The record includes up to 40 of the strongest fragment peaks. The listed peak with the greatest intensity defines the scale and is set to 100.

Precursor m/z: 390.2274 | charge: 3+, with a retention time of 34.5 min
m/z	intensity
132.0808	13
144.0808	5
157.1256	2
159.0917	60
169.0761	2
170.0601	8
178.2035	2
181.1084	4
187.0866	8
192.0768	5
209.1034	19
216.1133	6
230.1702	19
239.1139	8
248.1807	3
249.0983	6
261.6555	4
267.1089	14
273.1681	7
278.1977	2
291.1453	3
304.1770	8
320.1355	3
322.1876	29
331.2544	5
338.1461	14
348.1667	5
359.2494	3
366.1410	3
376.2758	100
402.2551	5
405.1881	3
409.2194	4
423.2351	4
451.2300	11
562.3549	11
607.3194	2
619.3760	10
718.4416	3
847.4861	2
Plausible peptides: {"LAHEVGWK(tmt)": 0.99}
Modified residues: a TMT 6/10/11-plex tag on K8
Formula: C52[13C]4H86N13[15N]O13
Theoretical neutral mass: 1167.6603 Da
Mass error: +0.0 ppm
Share of listed intensity explained: 79%
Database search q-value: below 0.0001
Neutral mass: 1167.660 Da
Order taken from the database: L1-H3
Fragment annotation:
y1+ +K(tmt)	376.2758
y2+ +W	562.3549
y3+ +G	619.3760
y4+ +V	718.4416
y5+ +E	847.4861
b3+ +LAH	322.1876
b4+ +E	451.2300
b6+ +VG	607.3194
y1-NH3+	359.2494
y2-NH3++	273.1681
b3-H2O+	304.1770
a4+	423.2351
AH-CO internal	181.1084
AH internal	209.1034
HE-CO internal	239.1139
HE-H2O internal	249.0983
HE internal	267.1089
AHE-H2O internal	320.1355
AHE internal	338.1461
imm(W)	159.0917
cleaved tag	230.1702

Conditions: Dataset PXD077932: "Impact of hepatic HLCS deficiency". Origin (species): Mus musculus. Sample conditions: run type: fraction series; material: liver; genotype: Hlcs floxed; time: 24 h fasted; tmt mix: eGFP-injected control and iCre-injected Hlcs liver knockout; fraction: 14. The proteins had been digested by trypsin. How were the spectra acquired? On Orbitrap Fusion Lumos, using HCD.